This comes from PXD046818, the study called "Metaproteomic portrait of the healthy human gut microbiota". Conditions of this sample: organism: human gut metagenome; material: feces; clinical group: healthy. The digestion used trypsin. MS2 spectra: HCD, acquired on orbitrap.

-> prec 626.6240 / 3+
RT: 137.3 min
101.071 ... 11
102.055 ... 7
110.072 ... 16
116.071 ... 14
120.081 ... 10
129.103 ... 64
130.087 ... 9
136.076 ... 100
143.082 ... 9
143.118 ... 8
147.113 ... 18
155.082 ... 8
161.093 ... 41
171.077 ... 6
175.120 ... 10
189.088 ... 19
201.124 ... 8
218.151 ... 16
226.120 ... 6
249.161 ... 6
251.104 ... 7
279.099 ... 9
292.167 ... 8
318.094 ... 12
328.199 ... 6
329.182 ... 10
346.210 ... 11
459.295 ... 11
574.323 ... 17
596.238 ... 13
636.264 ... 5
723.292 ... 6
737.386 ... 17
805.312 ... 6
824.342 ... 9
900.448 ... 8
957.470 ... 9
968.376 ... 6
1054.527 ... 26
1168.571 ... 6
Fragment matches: y1 (147.113); y2 (218.151); y3 (346.210); y4 (459.295); y5 (574.323); y6 (737.386); y7 (900.448); y8 (957.470); y9 (1054.527); y10 (1168.571); b2 (189.088); b7 (824.342); y1-H2O (129.103); y1-NH3 (130.087); y2-NH3 (201.124); y3-H2O (328.199); y3-NH3 (329.182); b2-H2O (171.077); a2 (161.093); int. PG (155.082); int. DY-CO (251.104); int. DY (279.099); int. YK (292.167); int. SDD (318.094); int. PGYYD (596.238); immonium Q (101.071); immonium Y (136.076)
Proposed sequence: TSDDYKNPGYYDIQAK
Estimated probability: 0.99
Alternative assignments: none close
Mods: none | Molecular formula: C83H120N20O30 | Monoisotopic mass: 1876.8479 Da | Mass error: +1.2 ppm | Precursor neutral mass: 1876.850 Da | Peptide ends: one end was not made by the enzyme